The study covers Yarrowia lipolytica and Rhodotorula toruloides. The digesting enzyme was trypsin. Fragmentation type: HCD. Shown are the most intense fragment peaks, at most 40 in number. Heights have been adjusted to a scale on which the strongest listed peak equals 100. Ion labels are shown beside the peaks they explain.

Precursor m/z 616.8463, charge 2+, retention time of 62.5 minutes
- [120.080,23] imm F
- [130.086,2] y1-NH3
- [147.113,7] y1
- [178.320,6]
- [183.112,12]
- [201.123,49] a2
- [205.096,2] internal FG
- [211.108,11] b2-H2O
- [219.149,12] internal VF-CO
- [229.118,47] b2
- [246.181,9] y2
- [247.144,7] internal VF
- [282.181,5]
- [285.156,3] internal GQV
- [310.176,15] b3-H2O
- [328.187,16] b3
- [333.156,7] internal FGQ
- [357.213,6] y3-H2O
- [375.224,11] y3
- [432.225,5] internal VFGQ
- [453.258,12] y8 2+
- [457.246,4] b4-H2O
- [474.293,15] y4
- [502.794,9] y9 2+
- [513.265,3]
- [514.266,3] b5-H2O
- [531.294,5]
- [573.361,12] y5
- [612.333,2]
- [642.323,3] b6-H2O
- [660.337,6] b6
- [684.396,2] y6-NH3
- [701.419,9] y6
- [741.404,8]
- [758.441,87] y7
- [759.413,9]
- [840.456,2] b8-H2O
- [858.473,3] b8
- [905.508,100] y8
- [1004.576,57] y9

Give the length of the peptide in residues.
Residues: 11.

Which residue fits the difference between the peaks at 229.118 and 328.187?
The distance between the peaks is 99.069, which fits the residue mass of valine (V), 99.068.

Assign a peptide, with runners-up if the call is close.
EVVFGQVVEVK, probability 0.99

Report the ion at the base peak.
At m/z 905.508 the ion is y8, which denotes the last 8 residues (FGQVVEVK), charge 1+.

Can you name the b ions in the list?
b2, b3, b6 and b8.